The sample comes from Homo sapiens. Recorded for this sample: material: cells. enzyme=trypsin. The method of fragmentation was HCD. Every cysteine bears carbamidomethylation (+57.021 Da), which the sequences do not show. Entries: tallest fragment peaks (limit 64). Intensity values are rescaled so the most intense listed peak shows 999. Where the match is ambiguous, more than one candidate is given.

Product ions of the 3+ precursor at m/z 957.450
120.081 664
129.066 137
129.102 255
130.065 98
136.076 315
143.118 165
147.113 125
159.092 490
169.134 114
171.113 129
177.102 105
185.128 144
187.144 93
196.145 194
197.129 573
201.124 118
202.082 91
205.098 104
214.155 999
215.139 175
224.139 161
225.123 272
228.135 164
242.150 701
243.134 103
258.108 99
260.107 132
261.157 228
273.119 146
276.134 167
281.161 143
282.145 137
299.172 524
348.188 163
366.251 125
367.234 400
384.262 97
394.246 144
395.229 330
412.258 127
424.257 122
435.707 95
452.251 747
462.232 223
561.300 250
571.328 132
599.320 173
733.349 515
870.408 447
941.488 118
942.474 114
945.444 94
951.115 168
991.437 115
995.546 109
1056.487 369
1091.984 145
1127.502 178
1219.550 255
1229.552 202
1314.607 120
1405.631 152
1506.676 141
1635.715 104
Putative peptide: QLGLGFASNAFQETWYWHGDVNSNK selected as M+1
Est. probability: 0.90
Chemical formula: C131H181N35O39
Matched intensity: 80%
Bonds covered: 18 of 24
Organism: Homo sapiens
Order not fixed by the main ion series: Q1-L2, G5-F6, S8-N9, A10-Q12, G19-D20
Peak labels:
- 120.081: imm F
- 129.102: y1-H2O
- 136.076: imm Y
- 143.118: internal LG-CO
- 147.113: y1
- 159.092: imm W
- 171.113: internal LG
- 177.102: internal GF-CO
- 202.082: internal SN
- 205.098: internal GF
- 214.155: a2
- 224.139: b2-H2O
- 225.123: b2-NH3
- 228.135: internal GLG
- 242.150: b2
- 258.108: internal QE
- 261.157: y2
- 273.119: internal ASN
- 276.134: internal FQ
- 281.161: b3-H2O
- 282.145: b3-NH3
- 299.172: b3
- 348.188: y3
- 384.262: a4
- 394.246: b4-H2O
- 395.229: b4-NH3
- 412.258: b4
- 435.707: y8 2+
- 452.251: b5-NH3
- 462.232: y4
- 561.300: y5
- 599.320: b6-NH3
- 733.349: y7
- 870.408: y8
- 941.488: b10-H2O
- 942.474: b10-NH3
- 951.115: precursor-H2O 3+
- 991.437: y16 2+
- 1056.487: y9
- 1091.984: y18 2+
- 1127.502: y19 2+
- 1219.550: y10
- 1229.552: y21 2+
- 1314.607: y23 2+
- 1405.631: y11
- 1506.676: y12
- 1635.715: y13